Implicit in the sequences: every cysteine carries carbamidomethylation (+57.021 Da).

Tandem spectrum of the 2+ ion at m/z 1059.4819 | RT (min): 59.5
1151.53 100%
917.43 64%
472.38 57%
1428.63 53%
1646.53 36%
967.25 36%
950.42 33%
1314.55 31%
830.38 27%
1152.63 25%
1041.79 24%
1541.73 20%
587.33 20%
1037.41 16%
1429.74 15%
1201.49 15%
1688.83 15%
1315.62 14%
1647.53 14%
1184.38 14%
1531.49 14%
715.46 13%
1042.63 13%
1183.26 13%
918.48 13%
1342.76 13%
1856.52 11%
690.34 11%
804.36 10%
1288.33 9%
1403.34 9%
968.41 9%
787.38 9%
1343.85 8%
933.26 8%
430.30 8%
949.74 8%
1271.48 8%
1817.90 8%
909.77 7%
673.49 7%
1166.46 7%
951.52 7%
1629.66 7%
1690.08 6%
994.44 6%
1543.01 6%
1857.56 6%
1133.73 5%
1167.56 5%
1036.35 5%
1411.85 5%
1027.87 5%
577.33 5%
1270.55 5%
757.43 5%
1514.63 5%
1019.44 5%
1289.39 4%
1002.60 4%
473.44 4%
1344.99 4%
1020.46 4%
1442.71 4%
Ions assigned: y4 at 472.38, y5 at 587.33, y6 at 715.46, y7 at 830.38, y8 at 917.43, y10 at 1151.53, y11 at 1314.55, y12 at 1428.63, y13 at 1541.73, y14 at 1688.83, y15 at 1817.90, y16^2+ at 1002.60, b3 at 430.30, b4 at 577.33, b5 at 690.34, b6 at 804.36, b7 at 967.25, b9 at 1201.49, b13 at 1646.53, b5-NH3 at 673.49, b6-NH3 at 787.38, b7-NH3 at 950.42, b8-H2O at 1036.35, b8-NH3 at 1037.41, b10-H2O at 1270.55, b10-NH3 at 1271.48, b12-NH3 at 1514.63, b13-NH3 at 1629.66, y4 isotope at 473.44, y8 isotope at 918.48, b7-NH3 isotope at 951.52, b7 isotope at 968.41, y10 isotope at 1152.63, y11 isotope at 1315.62, y12 isotope at 1429.74, b13 isotope at 1647.53
Plausible peptides:
* NWEFLNYSFSDQDPISR (0.99)
Modified residues: none | Chemical formula: C96H132N24O31 | Theoretical neutral mass: 2116.9490 Da | Mass error: +0.1 ppm | Bonds covered: 12 of 16 | Measured neutral mass: 2116.949 Da | Order not fixed by the main ion series: S8-F9, P14-R17

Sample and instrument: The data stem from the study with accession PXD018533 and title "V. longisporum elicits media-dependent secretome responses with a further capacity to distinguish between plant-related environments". The analysed material came from Verticillium longisporum. enzyme=trypsin. Spectra from LTQ Orbitrap Velos, fragmentation method CID. The fragment scans are low resolution (about ±0.5 m/z).